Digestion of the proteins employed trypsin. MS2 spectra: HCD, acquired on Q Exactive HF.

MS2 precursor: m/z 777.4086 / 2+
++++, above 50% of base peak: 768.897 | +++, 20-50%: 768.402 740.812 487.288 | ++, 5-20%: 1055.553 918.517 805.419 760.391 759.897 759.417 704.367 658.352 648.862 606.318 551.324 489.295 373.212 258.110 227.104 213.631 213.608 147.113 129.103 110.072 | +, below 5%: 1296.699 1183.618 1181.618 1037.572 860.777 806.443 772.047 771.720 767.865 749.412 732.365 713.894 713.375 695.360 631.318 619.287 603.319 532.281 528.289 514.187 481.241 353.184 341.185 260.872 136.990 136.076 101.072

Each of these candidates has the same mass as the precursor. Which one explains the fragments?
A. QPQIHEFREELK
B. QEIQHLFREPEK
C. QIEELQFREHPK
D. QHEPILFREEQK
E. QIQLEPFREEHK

B, peptide QEIQHLFREPEK. Counting the matched b and y ions gives 3 for A, 14 for B, 4 for C, 3 for D and 3 for E.

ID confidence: 99%
Peak annotations: a1 = 101.072; H immonium = 110.072; y1-18 = 129.103; y1 = 147.113; int. EP = 227.104; b2 = 258.110; b3-18 = 353.184; y3 = 373.212; b4-18 = 481.241; y8^2+ = 528.289; b5-17 = 619.287; b10-17^2+ = 631.318; y10^2+ = 648.862; y5 = 658.352; b11-18^2+ = 695.360; b11^2+ = 704.367; y11^2+ = 713.375; b6-17 = 732.365; b6 = 749.412; precursor-18^2+ = 768.402; precursor-17^2+ = 768.897; y6 = 805.419; y7 = 918.517; y8-18 = 1037.572; y8 = 1055.553; b9 = 1181.618; y9 = 1183.618; y10 = 1296.699